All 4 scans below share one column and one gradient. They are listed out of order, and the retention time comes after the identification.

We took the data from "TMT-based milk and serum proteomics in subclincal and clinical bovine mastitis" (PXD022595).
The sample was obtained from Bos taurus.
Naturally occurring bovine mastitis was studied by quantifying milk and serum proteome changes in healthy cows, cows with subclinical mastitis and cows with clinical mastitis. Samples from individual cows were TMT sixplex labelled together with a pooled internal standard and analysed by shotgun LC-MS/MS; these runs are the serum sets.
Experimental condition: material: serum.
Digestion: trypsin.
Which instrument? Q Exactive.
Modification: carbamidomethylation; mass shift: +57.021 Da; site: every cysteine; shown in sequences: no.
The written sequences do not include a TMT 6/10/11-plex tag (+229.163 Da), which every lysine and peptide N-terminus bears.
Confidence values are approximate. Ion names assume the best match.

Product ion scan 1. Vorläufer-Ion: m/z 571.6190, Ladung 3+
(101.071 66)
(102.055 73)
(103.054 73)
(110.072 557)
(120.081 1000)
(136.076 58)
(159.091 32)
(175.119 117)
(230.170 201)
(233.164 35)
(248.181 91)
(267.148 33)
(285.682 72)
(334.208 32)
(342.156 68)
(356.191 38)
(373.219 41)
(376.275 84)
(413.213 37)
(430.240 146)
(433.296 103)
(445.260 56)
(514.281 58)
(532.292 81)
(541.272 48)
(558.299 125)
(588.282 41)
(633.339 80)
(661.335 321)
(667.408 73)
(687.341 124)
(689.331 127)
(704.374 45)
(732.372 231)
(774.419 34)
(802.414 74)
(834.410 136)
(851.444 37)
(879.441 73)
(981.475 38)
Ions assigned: 175.12 -> y1 +R, 373.22 -> y3 +PT, 430.24 -> y4 +G, 558.30 -> y5 +Q, 687.34 -> y6 +E, 834.41 -> y7 +F, 981.48 -> y8 +F, 445.26 -> b3 +GSA, 532.29 -> b4 +S, 661.34 -> b5 +E, 732.37 -> b6 +A, 879.44 -> b7 +F, 356.19 -> y3-NH3, 413.21 -> y4-NH3, 541.27 -> y5-NH3, 514.28 -> b4-H2O, 633.34 -> a5, 704.37 -> a6, 851.44 -> a7, 101.07 -> imm(Q), 102.06 -> imm(E), 120.08 -> imm(F), 230.17 -> cleaved tag
Best match: GSASEAFFEQGPTR
Probability correct: 99%
RT: 70.7 min

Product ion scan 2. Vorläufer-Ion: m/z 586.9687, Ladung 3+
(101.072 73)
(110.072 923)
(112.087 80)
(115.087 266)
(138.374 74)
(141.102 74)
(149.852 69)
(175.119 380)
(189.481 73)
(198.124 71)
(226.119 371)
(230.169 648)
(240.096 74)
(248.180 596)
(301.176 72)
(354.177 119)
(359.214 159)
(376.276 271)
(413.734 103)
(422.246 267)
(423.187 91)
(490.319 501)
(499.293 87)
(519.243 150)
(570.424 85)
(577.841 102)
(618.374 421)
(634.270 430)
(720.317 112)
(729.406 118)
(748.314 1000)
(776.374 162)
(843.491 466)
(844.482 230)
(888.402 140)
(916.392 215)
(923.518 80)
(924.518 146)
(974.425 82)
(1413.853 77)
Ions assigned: 376.28 -> y1 +K, 490.32 -> y3 +GG, 618.37 -> y4 +Q, 843.49 -> y6 +PQ, 422.25 -> y6^2, 359.21 -> b1 +E, 519.24 -> b2 +C, 634.27 -> b3 +N[+0.9840], 748.31 -> b4 +N, 916.39 -> b6 +PA, 301.18 -> y4-NH3^2, 729.41 -> y5-NH3, 413.73 -> y6-NH3^2, 720.32 -> a4, 888.40 -> a6, 198.12 -> internal PQ-CO, 226.12 -> internal PQ, 354.18 -> internal PQQ, 101.07 -> imm(Q), 230.17 -> cleaved tag
Best match: ECN[+0.9840]NPAPQQGGK
Probability correct: 98%
RT: 48.0 min

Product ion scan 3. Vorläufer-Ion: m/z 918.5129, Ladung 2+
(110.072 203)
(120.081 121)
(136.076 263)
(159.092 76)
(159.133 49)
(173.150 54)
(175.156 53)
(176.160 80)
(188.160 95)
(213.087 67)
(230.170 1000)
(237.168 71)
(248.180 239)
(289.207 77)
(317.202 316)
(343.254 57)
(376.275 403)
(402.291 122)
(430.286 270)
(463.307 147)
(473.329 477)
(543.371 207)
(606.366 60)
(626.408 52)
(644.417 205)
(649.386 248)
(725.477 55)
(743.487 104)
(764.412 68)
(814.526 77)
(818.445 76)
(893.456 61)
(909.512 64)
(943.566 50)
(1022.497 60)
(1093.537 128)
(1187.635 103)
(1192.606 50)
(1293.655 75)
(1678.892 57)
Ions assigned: 376.28 -> y1 +K, 463.31 -> y2 +S, 649.39 -> y3 +W, 764.41 -> y4 +D, 893.46 -> y5 +E, 1022.50 -> y6 +E, 1093.54 -> y7 +A, 1192.61 -> y8 +V, 1293.66 -> y9 +T, 317.20 -> b1 +S, 430.29 -> b2 +I, 543.37 -> b3 +L, 644.42 -> b4 +T, 743.49 -> b5 +V, 814.53 -> b6 +A, 943.57 -> b7 +E, 1187.64 -> b9 +ED, 626.41 -> b4-H2O, 725.48 -> b5-H2O, 289.21 -> a1, 402.29 -> a2, 909.51 -> precursor-H2O^2, 159.09 -> imm(W), 230.17 -> cleaved tag
Best match: SILTVAEEDWSK
Probability correct: 99%
RT: 94.9 min

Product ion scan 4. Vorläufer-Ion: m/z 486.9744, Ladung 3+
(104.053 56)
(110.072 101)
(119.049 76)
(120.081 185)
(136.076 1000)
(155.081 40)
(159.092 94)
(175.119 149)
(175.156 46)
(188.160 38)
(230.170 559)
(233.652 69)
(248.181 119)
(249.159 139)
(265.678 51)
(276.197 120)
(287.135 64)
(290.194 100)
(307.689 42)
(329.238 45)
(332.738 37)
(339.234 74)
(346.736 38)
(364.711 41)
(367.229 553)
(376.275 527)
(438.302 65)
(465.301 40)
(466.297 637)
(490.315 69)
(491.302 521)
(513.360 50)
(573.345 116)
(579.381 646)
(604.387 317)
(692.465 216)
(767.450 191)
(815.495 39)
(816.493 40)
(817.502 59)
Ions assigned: 376.28 -> y1 +K, 491.30 -> y2 +D, 604.39 -> y3 +L, 767.45 -> y4 +Y, 367.23 -> b1 +H, 466.30 -> b2 +V, 233.65 -> b2^2, 579.38 -> b3 +L, 290.19 -> b3^2, 692.47 -> b4 +I, 346.74 -> b4^2, 339.23 -> a1, 438.30 -> a2, 110.07 -> imm(H), 136.08 -> imm(Y), 230.17 -> cleaved tag
Best match: HVLIYLDK
Probability correct: 99%
RT: 78.6 min